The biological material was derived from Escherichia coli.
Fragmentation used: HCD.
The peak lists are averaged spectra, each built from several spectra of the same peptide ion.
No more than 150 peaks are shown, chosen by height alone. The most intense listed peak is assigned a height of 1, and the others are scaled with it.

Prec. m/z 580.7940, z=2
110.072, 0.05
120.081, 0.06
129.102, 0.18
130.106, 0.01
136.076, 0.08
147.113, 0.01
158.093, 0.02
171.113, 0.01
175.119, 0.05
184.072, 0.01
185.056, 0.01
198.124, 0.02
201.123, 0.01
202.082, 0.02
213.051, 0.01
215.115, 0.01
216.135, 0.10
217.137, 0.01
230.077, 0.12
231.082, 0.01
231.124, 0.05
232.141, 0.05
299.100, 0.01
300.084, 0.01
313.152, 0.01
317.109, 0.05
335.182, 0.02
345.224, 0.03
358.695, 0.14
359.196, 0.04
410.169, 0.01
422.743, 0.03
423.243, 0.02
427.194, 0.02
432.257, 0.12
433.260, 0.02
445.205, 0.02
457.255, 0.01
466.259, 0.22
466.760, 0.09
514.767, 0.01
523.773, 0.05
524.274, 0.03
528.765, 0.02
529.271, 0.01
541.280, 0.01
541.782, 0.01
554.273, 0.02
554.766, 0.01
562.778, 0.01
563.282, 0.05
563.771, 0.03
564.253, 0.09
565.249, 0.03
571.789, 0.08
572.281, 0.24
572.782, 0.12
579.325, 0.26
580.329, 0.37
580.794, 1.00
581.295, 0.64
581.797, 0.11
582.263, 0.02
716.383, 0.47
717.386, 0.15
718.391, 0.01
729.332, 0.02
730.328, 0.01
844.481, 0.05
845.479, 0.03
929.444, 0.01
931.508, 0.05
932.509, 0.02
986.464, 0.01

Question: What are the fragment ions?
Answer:
175.12: y1
232.14: y2
345.22: y3
432.26: y4
716.38: y6
358.70: y6++
844.48: y7
422.74: y7++
931.51: y8
466.26: y8++
523.77: y9++
230.08: b2
317.11: b3
445.21: b4
729.33: b6
929.44: b8
986.46: b9
158.09: y1-NH3
215.12: y2-NH3
457.26: y8-H2O++
514.77: y9-H2O++
213.05: b2-NH3
299.10: b3-H2O
300.08: b3-NH3
427.19: b4-H2O
564.25: b5-H2O
202.08: a2
571.79: parent-H2O++
572.28: parent-NH3++
580.79: parent++
171.11: int. IG
198.12: int. SK-H2O
201.12: int. SI
216.14: int. SK
110.07: imm H
120.08: imm F
217.14: int. SK 13C
231.08: b2 13C
359.20: y6++ 13C
423.24: y7++ 13C
433.26: y4 13C
466.76: y8++ 13C
524.27: y9++ 13C
565.25: b5-H2O 13C
572.78: parent-NH3++ 13C
581.30: parent++ 13C
581.80: parent++ 13C2
717.39: y6 13C
718.39: y6 13C2
730.33: b6 13C
845.48: y7 13C
932.51: y8 13C

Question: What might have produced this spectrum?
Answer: NDSKHFSIGR (confidence 99%)

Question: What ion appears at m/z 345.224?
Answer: At m/z 345.224: y3, corresponding to the last 3 residues (IGR), charge 1+.